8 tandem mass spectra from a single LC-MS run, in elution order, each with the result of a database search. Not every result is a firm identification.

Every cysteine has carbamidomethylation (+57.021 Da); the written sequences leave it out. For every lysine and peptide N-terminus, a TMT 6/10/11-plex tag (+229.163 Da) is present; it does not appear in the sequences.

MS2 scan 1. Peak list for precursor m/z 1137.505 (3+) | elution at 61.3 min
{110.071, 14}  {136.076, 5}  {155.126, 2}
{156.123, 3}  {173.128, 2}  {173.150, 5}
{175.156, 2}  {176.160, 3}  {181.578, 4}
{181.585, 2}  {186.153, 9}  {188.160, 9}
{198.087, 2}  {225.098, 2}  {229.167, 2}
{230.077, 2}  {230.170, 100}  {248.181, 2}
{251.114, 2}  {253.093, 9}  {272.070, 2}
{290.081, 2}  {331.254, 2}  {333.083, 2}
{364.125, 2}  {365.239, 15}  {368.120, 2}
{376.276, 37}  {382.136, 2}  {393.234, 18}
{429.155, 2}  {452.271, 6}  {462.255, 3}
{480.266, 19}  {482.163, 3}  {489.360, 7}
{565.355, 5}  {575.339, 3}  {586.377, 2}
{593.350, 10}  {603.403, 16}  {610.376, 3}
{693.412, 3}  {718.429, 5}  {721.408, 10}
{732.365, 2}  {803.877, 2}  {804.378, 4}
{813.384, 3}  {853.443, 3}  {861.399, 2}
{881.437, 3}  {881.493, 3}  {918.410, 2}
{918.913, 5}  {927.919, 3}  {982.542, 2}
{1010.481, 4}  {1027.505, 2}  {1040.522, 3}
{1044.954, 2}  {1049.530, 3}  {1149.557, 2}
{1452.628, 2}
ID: YSLQCERQNT(ph)DNDHDENTYDNIK
Confidence: 99%
Alternative assignments: none
Calculated mass: 3409.4924 Da | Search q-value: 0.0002 | Order taken from the database: R7-N17
Annotation: 376.276 [y1 +K] | 489.360 [y2 +I] | 603.403 [y3 +N] | 718.429 [y4 +D] | 881.493 [y5 +Y] | 982.542 [y6 +T] | 393.234 [b1 +Y] | 480.266 [b2 +S] | 593.350 [b3 +L] | 721.408 [b4 +Q] | 881.437 [b5 +C] | 1010.481 [b6 +E] | 586.377 [y3-NH3] | 462.255 [b2-H2O] | 575.339 [b3-H2O] | 1149.557 [b7-NH3] | 803.877 [b11-H3PO4^2+] | 918.410 [b13-H3PO4^2+] | 365.239 [a1] | 452.271 [a2] | 565.355 [a3] | 693.412 [a4] | 853.443 [a5] | 225.098 [internal DH-CO] | 230.077 [internal DN] | 253.093 [internal DH] | 272.070 [internal CE-H2O] | 290.081 [internal CE] | 364.125 [internal HDE-H2O] | 368.120 [internal DHD] | 382.136 [internal HDE] | 482.163 [internal DNDH] | 110.071 [imm H] | 136.076 [imm Y] | 230.170 [whole tag] | 804.378 [b11-H3PO4^2+ isotope]

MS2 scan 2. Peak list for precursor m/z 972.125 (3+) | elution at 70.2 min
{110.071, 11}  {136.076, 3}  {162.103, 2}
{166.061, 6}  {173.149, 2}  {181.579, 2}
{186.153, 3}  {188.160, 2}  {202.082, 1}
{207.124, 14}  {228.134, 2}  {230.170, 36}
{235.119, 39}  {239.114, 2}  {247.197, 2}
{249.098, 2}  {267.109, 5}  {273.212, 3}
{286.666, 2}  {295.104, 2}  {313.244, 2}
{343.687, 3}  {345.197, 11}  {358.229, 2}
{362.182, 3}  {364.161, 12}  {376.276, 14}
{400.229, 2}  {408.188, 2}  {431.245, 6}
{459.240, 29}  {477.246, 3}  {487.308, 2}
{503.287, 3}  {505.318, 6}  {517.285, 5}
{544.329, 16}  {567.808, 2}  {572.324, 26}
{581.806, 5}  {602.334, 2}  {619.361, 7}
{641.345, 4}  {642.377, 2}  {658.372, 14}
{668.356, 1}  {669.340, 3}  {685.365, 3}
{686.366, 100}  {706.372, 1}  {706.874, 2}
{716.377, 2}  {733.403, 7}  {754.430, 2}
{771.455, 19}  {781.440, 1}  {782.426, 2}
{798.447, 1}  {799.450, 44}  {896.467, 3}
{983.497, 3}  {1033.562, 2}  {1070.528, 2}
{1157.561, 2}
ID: DNINIPHEISNS(ph)NSSSYNNEK
Confidence: 50%
Alternative assignments: DNINIPHEIS(ph)NSNSSSYNNEK (45%); DNINIPHEISNSNS(ph)SSYNNEK (5%)
Annotation for the leading candidate: 376.276 [y1 +K] | 505.318 [y2 +E] | 619.361 [y3 +N] | 733.403 [y4 +N] | 896.467 [y5 +Y] | 983.497 [y6 +S] | 1070.528 [y7 +S] | 1157.561 [y8 +S] | 345.197 [b1 +D] | 459.240 [b2 +N] | 572.324 [b3 +I] | 686.366 [b4 +N] | 799.450 [b5 +I] | 1033.562 [b7 +PH] | 517.285 [b7^2+] | 581.806 [b8^2+ +E] | 487.308 [y2-H2O] | 602.334 [y3-NH3] | 716.377 [y4-NH3] | 668.356 [b4-H2O] | 669.340 [b4-NH3] | 781.440 [b5-H2O] | 782.426 [b5-NH3] | 431.245 [a2] | 544.329 [a3] | 658.372 [a4] | 771.455 [a5] | 202.082 [internal SN] | 207.124 [internal PH-CO] | 228.134 [internal NI] | 235.119 [internal PH] | 239.114 [internal HE-CO] | 249.098 [internal HE-H2O] | 267.109 [internal HE] | 364.161 [internal PHE] | 477.246 [internal IPHE] | 110.071 [imm H] | 136.076 [imm Y] | 230.170 [whole tag]

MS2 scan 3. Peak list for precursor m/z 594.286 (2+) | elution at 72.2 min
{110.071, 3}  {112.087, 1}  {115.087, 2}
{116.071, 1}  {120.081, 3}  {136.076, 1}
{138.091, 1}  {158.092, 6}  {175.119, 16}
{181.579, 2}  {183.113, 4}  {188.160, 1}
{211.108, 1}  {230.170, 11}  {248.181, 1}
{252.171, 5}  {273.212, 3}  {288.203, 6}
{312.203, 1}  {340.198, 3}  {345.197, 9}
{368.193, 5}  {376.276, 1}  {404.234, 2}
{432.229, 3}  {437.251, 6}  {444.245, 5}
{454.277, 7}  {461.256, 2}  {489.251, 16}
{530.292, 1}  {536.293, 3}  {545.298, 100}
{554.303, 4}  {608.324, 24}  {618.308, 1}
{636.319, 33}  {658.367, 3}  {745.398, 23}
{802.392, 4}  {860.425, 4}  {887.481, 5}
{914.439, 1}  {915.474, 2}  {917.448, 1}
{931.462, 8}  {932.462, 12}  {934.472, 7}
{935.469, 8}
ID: DSGFPS(ph)IR
Confidence: 99%
Alternative assignments: none
Calculated mass: 1186.5586 Da | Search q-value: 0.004 | Order taken from the database: P5-S6
Annotation: 175.119 [y1 +R] | 288.203 [y2 +I] | 345.197 [b1 +D] | 432.229 [b2 +S] | 489.251 [b3 +G] | 636.319 [b4 +F] | 158.092 [y1-NH3] | 454.277 [y4-H3PO4] | 658.367 [y6-H3PO4] | 745.398 [y7-H3PO4] | 618.308 [b4-H2O] | 802.392 [b6-H3PO4] | 915.474 [b7-H3PO4] | 404.234 [a2] | 461.256 [a3] | 608.324 [a4] | 545.298 [precursor-H3PO4^2+] | 112.087 [imm R-NH3] | 120.081 [imm F] | 230.170 [whole tag]

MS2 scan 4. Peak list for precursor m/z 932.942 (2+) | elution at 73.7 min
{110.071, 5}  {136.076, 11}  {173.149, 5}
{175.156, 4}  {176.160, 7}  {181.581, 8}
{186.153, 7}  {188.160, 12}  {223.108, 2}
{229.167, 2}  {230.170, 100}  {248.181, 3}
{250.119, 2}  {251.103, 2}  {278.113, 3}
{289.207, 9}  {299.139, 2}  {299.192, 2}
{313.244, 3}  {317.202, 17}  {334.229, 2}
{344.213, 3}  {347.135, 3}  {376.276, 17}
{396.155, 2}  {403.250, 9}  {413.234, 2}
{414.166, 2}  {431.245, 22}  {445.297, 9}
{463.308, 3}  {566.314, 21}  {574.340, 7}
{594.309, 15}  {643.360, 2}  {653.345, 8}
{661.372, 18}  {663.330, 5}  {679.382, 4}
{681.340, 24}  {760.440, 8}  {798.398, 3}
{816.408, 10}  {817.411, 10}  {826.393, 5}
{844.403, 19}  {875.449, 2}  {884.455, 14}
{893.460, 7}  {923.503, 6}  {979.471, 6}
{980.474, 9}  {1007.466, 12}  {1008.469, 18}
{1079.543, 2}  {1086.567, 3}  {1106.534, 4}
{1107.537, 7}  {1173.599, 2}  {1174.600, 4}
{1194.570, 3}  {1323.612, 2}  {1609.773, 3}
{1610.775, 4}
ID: SNYSYYVS(ph)ESK
Confidence: 60%
Alternative assignments: SNYSYYVSES(ph)K (35%)
Annotation for the leading candidate: 376.276 [y1 +K] | 463.308 [y2 +S] | 317.202 [b1 +S] | 431.245 [b2 +N] | 594.309 [b3 +Y] | 681.340 [b4 +S] | 844.403 [b5 +Y] | 1007.466 [b6 +Y] | 1106.534 [b7 +V] | 445.297 [y2-H2O] | 574.340 [y3-H2O] | 661.372 [y4-H3PO4] | 760.440 [y5-H3PO4] | 923.503 [y6-H3PO4] | 1086.567 [y7-H3PO4] | 1173.599 [y8-H3PO4] | 413.234 [b2-H2O] | 663.330 [b4-H2O] | 826.393 [b5-H2O] | 289.207 [a1] | 403.250 [a2] | 566.314 [a3] | 653.345 [a4] | 816.408 [a5] | 979.471 [a6] | 223.108 [internal YS-CO] | 250.119 [internal NY-CO] | 251.103 [internal YS] | 278.113 [internal NY] | 396.155 [internal YSY-H2O] | 414.166 [internal YSY] | 136.076 [imm Y] | 230.170 [whole tag] | 817.411 [a5 isotope]

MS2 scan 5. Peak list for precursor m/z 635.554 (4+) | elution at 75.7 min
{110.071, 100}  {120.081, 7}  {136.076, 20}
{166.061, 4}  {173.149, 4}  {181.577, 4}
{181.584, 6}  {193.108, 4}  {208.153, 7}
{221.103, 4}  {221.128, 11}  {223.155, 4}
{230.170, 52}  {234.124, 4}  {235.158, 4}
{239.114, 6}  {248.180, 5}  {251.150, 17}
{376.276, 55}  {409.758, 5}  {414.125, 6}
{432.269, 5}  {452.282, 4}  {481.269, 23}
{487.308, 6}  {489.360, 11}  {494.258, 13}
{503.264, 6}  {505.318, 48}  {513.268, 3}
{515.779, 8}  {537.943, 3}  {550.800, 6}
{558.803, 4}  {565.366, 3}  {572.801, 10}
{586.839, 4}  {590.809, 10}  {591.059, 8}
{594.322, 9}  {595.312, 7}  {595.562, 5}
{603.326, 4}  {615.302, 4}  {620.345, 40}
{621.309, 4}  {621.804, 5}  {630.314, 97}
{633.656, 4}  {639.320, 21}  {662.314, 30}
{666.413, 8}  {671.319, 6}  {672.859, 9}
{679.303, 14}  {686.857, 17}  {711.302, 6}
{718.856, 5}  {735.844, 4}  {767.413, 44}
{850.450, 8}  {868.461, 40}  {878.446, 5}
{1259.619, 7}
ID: M(ox)RITYDS(ph)NDLHTFDEK
Confidence: 90%
Alternative assignments: M(ox)RIT(ph)YDSNDLHTFDEK (5%)
Calculated mass: 2538.1868 Da | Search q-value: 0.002 | Order taken from the database: M1-D6, S7-D9
Annotation for the leading candidate: 376.276 [y1 +K] | 505.318 [y2 +E] | 620.345 [y3 +D] | 767.413 [y4 +F] | 868.461 [y5 +T] | 503.264 [y6^2+ +H] | 513.268 [b6^2+] | 711.302 [b9^2+ +S(ph)ND] | 487.308 [y2-H2O] | 850.450 [y5-H2O] | 494.258 [y6-H2O^2+] | 550.800 [y7-H2O^2+] | 662.314 [b9-H3PO4^2+] | 718.856 [b10-H3PO4^2+] | 221.103 [internal HT-H2O] | 223.155 [internal LH-CO] | 239.114 [internal HT] | 251.150 [internal LH] | 110.071 [imm H] | 120.081 [imm F] | 136.076 [imm Y] | 230.170 [whole tag]

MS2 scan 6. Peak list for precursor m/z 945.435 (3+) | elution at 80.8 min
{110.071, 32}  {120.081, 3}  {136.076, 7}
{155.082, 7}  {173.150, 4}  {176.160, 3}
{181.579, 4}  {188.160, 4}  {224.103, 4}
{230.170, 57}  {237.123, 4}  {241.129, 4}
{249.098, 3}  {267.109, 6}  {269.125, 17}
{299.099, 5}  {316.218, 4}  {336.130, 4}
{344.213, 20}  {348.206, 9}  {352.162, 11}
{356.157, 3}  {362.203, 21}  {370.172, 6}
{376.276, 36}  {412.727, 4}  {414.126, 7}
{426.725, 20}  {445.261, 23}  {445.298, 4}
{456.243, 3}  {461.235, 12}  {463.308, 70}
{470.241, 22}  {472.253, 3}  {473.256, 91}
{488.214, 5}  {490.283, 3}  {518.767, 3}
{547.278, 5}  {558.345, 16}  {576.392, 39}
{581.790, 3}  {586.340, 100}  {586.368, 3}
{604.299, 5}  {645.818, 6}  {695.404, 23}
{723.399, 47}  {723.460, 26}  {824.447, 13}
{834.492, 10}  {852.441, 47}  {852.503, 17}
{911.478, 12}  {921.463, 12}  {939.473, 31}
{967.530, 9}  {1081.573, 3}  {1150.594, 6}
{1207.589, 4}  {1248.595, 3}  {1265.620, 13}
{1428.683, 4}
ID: NELHESPGNTYDS(ph)NDEFLSK
Confidence: 85%
Alternative assignments: NELHESPGNT(ph)YDSNDEFLSK (15%)
Calculated mass: 2833.2849 Da | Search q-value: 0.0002 | Order taken from the database: T10-S13
Annotation for the leading candidate: 376.276 [y1 +K] | 463.308 [y2 +S] | 576.392 [y3 +L] | 723.460 [y4 +F] | 852.503 [y5 +E] | 967.530 [y6 +D] | 1081.573 [y7 +N] | 344.213 [b1 +N] | 473.256 [b2 +E] | 586.340 [b3 +L] | 723.399 [b4 +H] | 362.203 [b4^2+] | 852.441 [b5 +E] | 426.725 [b5^2+] | 939.473 [b6 +S] | 470.241 [b6^2+] | 518.767 [b7^2+ +P] | 547.278 [b8^2+ +G] | 1207.589 [b9 +N] | 604.299 [b9^2+] | 445.298 [y2-H2O] | 834.492 [y5-H2O] | 1150.594 [y8-H3PO4] | 1265.620 [y9-H3PO4] | 1428.683 [y10-H3PO4] | 921.463 [b6-H2O] | 461.235 [b6-H2O^2+] | 645.818 [b10-H2O^2+] | 316.218 [a1] | 445.261 [a2] | 558.345 [a3] | 695.404 [a4] | 824.447 [a5] | 911.478 [a6] | 155.082 [internal PG] | 249.098 [internal HE-H2O] | 267.109 [internal HE] | 269.125 [internal PGN] | 356.157 [internal SPGN] | 370.172 [internal PGNT] | 110.071 [imm H] | 120.081 [imm F] | 136.076 [imm Y] | 230.170 [whole tag]

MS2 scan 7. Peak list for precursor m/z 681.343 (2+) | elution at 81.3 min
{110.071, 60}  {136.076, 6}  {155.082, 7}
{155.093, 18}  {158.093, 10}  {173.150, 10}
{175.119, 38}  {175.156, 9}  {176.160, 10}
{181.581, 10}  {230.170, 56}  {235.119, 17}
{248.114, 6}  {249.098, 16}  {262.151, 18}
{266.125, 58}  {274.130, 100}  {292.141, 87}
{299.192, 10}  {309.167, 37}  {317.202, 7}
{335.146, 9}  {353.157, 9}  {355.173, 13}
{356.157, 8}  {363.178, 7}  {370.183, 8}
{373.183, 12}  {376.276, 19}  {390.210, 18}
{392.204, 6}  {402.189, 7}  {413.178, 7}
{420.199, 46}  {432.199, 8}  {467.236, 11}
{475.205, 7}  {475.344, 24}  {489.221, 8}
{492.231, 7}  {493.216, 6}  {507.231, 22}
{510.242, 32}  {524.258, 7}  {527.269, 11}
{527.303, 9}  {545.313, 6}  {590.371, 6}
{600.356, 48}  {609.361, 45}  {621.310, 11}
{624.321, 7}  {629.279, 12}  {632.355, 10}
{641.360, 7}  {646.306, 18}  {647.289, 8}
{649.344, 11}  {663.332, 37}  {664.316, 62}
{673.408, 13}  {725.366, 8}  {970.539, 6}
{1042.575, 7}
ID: S(ph)LDM(ox)DVK
Confidence: 90%
Alternative assignments: none
Calculated mass: 1360.6715 Da | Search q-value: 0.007 | Order taken from the database: S1-M4
Annotation: 376.276 [y1 +K] | 475.344 [y2 +V] | 590.371 [y3 +D] | 673.408 [y4-CH4SO] | 527.303 [b3-H3PO4] | 632.355 [precursor-H3PO4^2+] | 649.344 [precursor-CH4SO^2+] | 230.170 [whole tag]

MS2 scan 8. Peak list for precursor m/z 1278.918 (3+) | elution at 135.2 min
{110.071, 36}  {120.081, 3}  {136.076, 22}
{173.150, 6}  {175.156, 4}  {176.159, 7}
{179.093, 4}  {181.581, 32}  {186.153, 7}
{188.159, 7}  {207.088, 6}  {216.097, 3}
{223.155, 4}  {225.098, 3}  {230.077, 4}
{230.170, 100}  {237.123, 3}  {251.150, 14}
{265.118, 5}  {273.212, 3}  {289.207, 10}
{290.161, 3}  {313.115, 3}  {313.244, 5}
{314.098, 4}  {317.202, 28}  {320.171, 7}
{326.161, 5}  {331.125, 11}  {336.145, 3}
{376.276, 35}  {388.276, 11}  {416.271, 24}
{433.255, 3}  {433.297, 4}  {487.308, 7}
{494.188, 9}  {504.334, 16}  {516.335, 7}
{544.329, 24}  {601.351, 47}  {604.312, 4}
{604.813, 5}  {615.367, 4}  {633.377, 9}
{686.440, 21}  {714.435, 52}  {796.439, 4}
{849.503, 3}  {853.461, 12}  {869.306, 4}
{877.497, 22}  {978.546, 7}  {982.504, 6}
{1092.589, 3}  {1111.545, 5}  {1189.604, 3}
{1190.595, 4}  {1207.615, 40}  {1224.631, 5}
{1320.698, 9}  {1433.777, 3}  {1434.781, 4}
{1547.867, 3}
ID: SVQGIYTNDIILHS(ph)FSDES(ph)DLEEGYEQK
Confidence: 35%
Alternative assignments: SVQGIYTNDIILHS(ph)FS(ph)DESDLEEGYEQK (35%); SVQGIYTNDIILHSFS(ph)DES(ph)DLEEGYEQK (30%)
Annotation for the leading candidate: 376.276 [y1 +K] | 504.334 [y2 +Q] | 633.377 [y3 +E] | 796.439 [y4 +Y] | 853.461 [y5 +G] | 982.504 [y6 +E] | 1111.545 [y7 +E] | 1224.631 [y8 +L] | 317.202 [b1 +S] | 416.271 [b2 +V] | 544.329 [b3 +Q] | 601.351 [b4 +G] | 714.435 [b5 +I] | 877.497 [b6 +Y] | 978.546 [b7 +T] | 1092.589 [b8 +N] | 1207.615 [b9 +D] | 1320.698 [b10 +I] | 1433.777 [b11 +I] | 487.308 [y2-NH3] | 615.367 [y3-H2O] | 604.312 [y8-NH3^2+] | 1189.604 [b9-H2O] | 1190.595 [b9-NH3] | 289.207 [a1] | 388.276 [a2] | 516.335 [a3] | 686.440 [a5] | 849.503 [a6] | 216.097 [internal TN] | 223.155 [internal LH-CO] | 230.077 [internal ND] | 237.123 [internal YT-CO] | 251.150 [internal LH] | 265.118 [internal YT] | 313.115 [internal TND-H2O] | 331.125 [internal TND] | 494.188 [internal YTND] | 110.071 [imm H] | 120.081 [imm F] | 136.076 [imm Y] | 230.170 [whole tag] | 604.813 [y8-NH3^2+ isotope] | 1434.781 [b11 isotope]

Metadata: The sample derives from Plasmodium falciparum 3D7. The study examines the role of the calcium-dependent phosphatase PP7 in asexual blood-stage Plasmodium falciparum using a rapamycin-inducible DiCre gene disruption line. Schizonts from vehicle (DMSO) and rapamycin-treated PP7-HA:loxP parasites (five replicates each) were pooled into one TMT10plex set for phosphoproteomics, so each run mixes both conditions. Saponin-lysed schizont pellets, urea lysis, LysC/trypsin digestion, TMT10plex labelling and pooling, SMOAC (TiO2 then Fe-NTA) phosphopeptide enrichment, basic reversed-phase fractionation; Orbitrap Eclipse with HCD MS2 or SPS-MS3 acquisition. Recorded for this sample: strain: 3D7 DiCre PP7-HA:loxP; material: schizonts (saponin-lysed parasite pellet); medium: RPMI 1640 with Albumax II in human erythrocytes; extract: SMOAC phosphopeptide enrichment, basic reversed-phase fractionation; tmt channels: vehicle (DMSO) vs rapamycin-induced PP7 disruption, 5 each; fraction: fraction 4. Protein cleavage by trypsin. Mass spectrometer: Orbitrap Eclipse. Fragmentation method: HCD.